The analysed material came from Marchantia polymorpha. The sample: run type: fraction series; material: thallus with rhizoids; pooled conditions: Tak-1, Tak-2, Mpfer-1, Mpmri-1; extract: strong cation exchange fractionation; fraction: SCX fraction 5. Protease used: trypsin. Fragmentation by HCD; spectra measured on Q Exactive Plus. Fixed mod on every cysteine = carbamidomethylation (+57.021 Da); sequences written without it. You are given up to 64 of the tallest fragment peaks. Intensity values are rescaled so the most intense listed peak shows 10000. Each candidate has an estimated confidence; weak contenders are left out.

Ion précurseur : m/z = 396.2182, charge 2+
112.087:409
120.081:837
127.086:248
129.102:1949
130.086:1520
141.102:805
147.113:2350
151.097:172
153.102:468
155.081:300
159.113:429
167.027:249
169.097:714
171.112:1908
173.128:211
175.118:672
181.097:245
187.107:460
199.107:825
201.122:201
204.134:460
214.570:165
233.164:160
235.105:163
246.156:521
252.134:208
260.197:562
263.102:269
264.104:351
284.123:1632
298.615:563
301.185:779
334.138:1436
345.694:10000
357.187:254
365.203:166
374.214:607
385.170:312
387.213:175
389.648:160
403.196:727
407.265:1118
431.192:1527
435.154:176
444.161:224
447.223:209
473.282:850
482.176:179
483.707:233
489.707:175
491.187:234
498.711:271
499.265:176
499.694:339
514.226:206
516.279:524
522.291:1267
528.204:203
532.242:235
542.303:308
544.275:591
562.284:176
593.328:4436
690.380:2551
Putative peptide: TPADFLK
P(correct): 99%
Modifications: none | Formula: C37H58N8O11 | Error: -0.8 ppm | Matched intensity: 75% | Cleavages seen: 6 of 6 | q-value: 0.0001 | Measured neutral mass: 790.422 Da
Peak annotations: 120.081 [imm. F], 129.102 [y(1)-H2O+], 130.086 [y(1)-NH3+], 141.102 [internal PA-CO], 147.113 [y(1)+], 169.097 [internal PA], 171.112 [a(2)+], 181.097 [b(2)-H2O+], 199.107 [b(2)+], 252.134 [b(3)-H2O+], 260.197 [y(2)+], 263.102 [internal DF], 284.123 [internal PAD], 334.138 [internal ADF], 345.694 [y(6)++], 385.170 [b(4)+], 387.213 [parent-H2O++], 407.265 [y(3)+], 431.192 [internal PADF], 447.223 [internal ADFL], 514.226 [b(5)-H2O+], 522.291 [y(4)+], 532.242 [b(5)+], 544.275 [internal PADFL], 593.328 [y(5)+], 690.380 [y(6)+]